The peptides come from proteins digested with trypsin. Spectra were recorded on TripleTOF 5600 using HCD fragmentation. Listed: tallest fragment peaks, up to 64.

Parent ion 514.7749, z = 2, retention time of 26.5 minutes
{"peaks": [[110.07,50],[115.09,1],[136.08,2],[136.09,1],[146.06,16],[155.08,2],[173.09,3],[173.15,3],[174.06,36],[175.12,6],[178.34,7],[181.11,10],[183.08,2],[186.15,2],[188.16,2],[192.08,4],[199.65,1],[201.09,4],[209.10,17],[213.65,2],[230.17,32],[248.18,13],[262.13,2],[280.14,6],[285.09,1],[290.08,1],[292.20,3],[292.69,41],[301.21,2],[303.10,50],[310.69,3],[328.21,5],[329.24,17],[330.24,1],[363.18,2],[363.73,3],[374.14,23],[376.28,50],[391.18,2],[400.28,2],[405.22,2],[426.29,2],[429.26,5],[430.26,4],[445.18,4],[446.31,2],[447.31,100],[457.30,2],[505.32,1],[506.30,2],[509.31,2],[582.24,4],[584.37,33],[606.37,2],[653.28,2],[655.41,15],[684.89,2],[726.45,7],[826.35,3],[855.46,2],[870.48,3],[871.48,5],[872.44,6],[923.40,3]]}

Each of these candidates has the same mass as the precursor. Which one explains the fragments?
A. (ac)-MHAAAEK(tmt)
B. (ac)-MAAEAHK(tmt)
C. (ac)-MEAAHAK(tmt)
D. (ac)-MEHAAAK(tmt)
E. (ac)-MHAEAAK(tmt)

Candidate C.

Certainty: 0.99
Peak annotations: 110.07: H immonium; 146.06: a1; 173.09: internal EA-CO; 174.06: b1; 181.11: internal AH-CO; 183.08: internal EA-H2O; 201.09: internal EA; 209.10: internal AH; 230.17: cleaved tag; 280.14: internal AAH; 285.09: b2-H2O; 303.10: b2; 328.21: y4++; 363.73: y5++; 374.14: b3; 376.28: y1; 445.18: b4; 447.31: y2; 582.24: b5; 584.37: y3; 653.28: b6; 655.41: y4; 726.45: y5